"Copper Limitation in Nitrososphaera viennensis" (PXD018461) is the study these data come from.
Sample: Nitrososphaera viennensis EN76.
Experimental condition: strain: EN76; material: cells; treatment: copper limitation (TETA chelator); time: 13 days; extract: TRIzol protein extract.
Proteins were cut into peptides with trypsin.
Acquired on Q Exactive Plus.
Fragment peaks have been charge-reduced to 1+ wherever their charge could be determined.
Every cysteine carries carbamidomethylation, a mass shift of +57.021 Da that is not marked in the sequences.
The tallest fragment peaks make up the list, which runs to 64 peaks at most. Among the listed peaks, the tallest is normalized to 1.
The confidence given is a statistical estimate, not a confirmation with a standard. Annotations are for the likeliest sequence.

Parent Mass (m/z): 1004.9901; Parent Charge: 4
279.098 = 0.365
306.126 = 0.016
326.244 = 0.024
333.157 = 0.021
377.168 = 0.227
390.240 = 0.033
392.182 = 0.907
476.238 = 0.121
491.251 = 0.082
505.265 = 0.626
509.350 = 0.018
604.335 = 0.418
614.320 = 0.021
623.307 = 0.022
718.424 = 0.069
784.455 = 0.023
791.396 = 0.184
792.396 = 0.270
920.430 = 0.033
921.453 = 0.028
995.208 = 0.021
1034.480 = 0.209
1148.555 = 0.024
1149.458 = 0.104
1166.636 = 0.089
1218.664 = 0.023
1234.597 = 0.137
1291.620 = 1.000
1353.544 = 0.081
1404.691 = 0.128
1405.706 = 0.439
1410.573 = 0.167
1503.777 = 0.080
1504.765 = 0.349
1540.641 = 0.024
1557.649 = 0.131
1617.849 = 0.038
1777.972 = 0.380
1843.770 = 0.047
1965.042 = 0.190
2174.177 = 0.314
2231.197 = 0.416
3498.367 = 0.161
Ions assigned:
- 784.455: y7
- 1777.972: y16
- 2174.177: y19 +PLW
- 2231.197: y20 +G
- 1166.636: y21^2+ +T
- 1353.544: b10
- 1410.573: b11 +G
- 1557.649: b12 +F
- 1843.770: b15 +QTG
- 1149.458: b9-H2O
- 333.157: internal-GFQ
Call: EYDCNDRTIWGFQTGPLWGGFAQYTRLPEVNVVK
Confidence: about even, 60%
Neutral mass: 4015.931 Da